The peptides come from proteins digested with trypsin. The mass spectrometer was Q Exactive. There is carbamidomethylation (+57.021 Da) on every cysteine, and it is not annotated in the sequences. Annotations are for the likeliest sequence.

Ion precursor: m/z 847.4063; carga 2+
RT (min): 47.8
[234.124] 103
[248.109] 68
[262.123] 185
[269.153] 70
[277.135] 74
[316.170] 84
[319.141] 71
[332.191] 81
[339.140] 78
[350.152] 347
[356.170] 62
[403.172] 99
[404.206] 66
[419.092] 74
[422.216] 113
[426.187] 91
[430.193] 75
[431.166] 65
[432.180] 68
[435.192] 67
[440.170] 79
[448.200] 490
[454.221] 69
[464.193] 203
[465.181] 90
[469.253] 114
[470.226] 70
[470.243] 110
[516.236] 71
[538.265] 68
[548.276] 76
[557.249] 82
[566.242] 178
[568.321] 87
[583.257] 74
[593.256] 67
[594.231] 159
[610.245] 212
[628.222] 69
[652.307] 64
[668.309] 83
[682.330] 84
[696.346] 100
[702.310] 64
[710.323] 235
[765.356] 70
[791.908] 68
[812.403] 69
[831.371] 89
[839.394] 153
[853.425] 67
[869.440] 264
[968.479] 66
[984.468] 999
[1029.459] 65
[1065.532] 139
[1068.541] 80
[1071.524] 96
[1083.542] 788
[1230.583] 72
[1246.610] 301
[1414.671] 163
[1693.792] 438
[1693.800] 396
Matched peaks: none
Shortlist: not identified